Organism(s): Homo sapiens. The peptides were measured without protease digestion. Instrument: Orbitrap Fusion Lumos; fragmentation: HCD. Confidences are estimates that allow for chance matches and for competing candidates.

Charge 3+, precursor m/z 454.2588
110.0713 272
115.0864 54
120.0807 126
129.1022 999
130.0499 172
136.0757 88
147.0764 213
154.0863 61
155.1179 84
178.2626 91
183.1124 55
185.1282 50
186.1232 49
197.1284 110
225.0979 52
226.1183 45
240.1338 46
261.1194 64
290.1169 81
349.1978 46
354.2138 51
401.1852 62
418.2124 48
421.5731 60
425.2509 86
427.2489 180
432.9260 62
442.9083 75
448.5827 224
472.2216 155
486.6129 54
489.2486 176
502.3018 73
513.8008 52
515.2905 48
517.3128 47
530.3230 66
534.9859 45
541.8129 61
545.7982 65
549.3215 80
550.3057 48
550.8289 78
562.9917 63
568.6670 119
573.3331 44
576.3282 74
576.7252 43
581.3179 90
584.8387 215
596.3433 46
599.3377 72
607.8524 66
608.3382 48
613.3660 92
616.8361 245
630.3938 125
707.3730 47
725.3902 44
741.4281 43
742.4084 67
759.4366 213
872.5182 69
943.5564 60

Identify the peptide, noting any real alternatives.
KAAM(ox)ALEKKLNQ [99%]

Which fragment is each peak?
- y_1-NH3, 130.0499
- y_1, 147.0764
- b_2-NH3, 183.1124
- y_2, 261.1194
- int AAM(ox), 290.1169
- b_4-CH4SO, 354.2138
- b_4-NH3, 401.1852
- b_4, 418.2124
- b_5-CH4SO, 425.2509
- precursor-CH4SO+++, 432.9260
- precursor-NH3+++, 448.5827
- b_5-NH3, 472.2216
- b_5, 489.2486
- y_4, 502.3018
- y_9-CH4SO++, 513.8008
- y_9++, 545.7982
- y_10-CH4SO++, 549.3215
- b_10++, 550.8289
- y_10++, 581.3179
- y_11-CH4SO++, 584.8387
- b_11-NH3++, 599.3377
- b_11++, 607.8524
- y_5-NH3, 613.3660
- y_11++, 616.8361
- y_5, 630.3938
- y_6-H2O, 741.4281
- y_6-NH3, 742.4084
- y_6, 759.4366
- y_7, 872.5182
- y_8, 943.5564